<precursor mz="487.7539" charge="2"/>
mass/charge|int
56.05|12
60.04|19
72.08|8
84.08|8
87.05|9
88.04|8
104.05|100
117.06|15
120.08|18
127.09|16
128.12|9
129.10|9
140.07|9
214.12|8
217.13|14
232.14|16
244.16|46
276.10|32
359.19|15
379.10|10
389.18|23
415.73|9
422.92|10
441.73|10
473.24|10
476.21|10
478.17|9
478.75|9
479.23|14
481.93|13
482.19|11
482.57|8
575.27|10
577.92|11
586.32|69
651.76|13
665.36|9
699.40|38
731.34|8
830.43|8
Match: SGMLVQDPK - secure, 99%
Calculated monoisotopic mass: 973.4903 Da
Intensity explained: 61%
Source protein: UBA and UBX domain-containing protein (L484_004071, W9R470)
Position in protein: 162-170
Residues the ladder does not order: S1-G2, V5-Q6, P8-K9
Peaks accounted for: 244.16: y2; 359.19: y3; 586.32: y5; 699.40: y6; 830.43: y7; 276.10: b3; 389.18: b4; 731.34: b7; 60.04: a1; 117.06: a2; 478.75: precursor-18^2+; 479.23: precursor-17^2+; 72.08: Imm-V; 84.08: Imm-K-17; 88.04: Imm-D; 104.05: Imm-M

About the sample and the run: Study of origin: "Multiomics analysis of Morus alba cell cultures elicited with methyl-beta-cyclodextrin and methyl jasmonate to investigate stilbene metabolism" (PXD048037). The sample was obtained from Morus alba. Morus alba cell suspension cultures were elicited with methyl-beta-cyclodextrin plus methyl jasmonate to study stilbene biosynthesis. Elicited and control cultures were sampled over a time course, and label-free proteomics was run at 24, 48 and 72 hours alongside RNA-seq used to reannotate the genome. Experimental condition: material: suspension culture cells; extract: total protein, phenol extraction, tryptic digest. Peptides were generated by digestion with trypsin. Fragmentation by CID; spectra measured on 6550 iFunnel Q-TOF LC/MS.